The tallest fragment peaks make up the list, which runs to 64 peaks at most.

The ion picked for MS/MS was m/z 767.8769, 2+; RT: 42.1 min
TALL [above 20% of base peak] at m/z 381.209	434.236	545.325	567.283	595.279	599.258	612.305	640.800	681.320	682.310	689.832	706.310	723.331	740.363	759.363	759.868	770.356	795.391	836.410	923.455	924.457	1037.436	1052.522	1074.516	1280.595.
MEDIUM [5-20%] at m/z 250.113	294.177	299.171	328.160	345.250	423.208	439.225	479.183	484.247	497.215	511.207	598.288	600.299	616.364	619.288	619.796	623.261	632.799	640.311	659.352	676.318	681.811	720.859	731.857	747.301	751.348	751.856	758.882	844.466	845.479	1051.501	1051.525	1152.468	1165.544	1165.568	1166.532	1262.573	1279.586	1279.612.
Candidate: GVVNNQQIDWSFK [0.99]
Modified residues: none
Theoretical neutral mass: 1533.7576 Da
Error: -11.9 ppm
Explained intensity: 51%
Bonds covered: 10 of 12
Order not shown by the fragments: G1-V2, F12-K13
Annotated peaks:
y2	294.177
int. VNN	328.160
y3	381.209
b5	484.247
y4	567.283
b6-NH3	595.279
b6	612.305
y10^2+	640.311
y11-NH3^2+	681.320
y5	682.310
y11^2+	689.832
b7-NH3	723.331
b7	740.363
prec-H2O^2+	758.882
prec-NH3^2+	759.363
prec-NH3^2+ 13C	759.868
y6	795.391
b8-NH3	836.410
y7	923.455
y7 13C	924.457
y8	1051.525
y8 13C	1052.522
y9	1165.568
y10-NH3	1262.573
y10	1279.612

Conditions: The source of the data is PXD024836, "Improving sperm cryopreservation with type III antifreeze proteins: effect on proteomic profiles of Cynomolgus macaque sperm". Sample conditions: organism: Macaca fascicularis; material: sperm. The sample was digested using trypsin. Acquired on timsTOF Pro.